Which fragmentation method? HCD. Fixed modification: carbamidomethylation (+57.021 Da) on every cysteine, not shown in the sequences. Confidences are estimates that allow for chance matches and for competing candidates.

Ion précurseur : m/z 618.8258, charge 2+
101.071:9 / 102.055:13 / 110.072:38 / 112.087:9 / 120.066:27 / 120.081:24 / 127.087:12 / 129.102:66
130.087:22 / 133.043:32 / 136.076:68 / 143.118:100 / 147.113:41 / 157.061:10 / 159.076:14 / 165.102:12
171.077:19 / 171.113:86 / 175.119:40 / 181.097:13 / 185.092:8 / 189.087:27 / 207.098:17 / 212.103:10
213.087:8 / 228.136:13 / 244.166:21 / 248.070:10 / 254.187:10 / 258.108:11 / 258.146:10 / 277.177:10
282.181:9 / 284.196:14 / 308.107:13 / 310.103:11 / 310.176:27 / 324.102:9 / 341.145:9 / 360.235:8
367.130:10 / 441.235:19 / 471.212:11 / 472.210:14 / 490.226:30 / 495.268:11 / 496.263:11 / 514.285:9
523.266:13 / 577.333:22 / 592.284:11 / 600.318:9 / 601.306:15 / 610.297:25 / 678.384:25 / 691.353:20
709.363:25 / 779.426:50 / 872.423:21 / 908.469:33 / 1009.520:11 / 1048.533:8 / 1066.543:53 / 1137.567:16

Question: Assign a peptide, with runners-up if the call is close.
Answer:
#1 VAGTETTSTTLR (confidence 0.99)

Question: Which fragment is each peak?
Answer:
imm(E): 102.06
imm(R-17): 112.09
a2: 143.12
b2: 171.11
y1: 175.12
b3: 228.14
y9-18^2: 496.26
y5: 577.33
y6: 678.38
y7: 779.43
y8: 908.47
y9: 1009.52
y10-18: 1048.53
y10: 1066.54
y11: 1137.57

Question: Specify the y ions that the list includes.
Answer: y1, y5, y6, y7, y8, y9, y10 and y11.

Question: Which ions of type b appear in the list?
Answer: b2 and b3.